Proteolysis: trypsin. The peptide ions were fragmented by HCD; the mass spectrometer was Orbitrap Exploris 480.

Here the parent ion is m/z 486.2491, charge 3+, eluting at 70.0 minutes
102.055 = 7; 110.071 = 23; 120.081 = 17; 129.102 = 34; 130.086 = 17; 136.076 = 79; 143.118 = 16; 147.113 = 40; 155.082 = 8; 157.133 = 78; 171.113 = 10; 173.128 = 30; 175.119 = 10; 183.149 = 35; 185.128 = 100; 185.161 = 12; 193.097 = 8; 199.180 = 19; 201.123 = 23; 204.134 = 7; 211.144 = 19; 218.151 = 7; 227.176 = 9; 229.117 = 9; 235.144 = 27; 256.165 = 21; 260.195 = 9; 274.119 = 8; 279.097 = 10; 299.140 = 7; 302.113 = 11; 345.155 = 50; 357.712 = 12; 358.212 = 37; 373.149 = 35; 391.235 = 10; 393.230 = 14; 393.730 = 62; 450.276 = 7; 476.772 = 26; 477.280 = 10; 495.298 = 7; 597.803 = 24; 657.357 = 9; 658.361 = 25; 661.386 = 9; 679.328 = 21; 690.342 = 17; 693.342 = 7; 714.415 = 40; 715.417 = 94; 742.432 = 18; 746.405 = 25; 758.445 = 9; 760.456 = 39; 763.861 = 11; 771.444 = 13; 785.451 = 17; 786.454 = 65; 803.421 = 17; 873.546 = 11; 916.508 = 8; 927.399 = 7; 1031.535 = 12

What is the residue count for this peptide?
Peptide length = 11 residues.

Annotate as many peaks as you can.
147.113 y1
690.342 y5
803.421 y6
916.508 y7
1031.535 y8
597.803 y9++
679.328 y10++
129.102 y1-H2O
130.086 y1-NH3
235.144 a2
102.055 imm(E)
136.076 imm(Y)

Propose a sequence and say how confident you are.
VYYDLLEEREK, high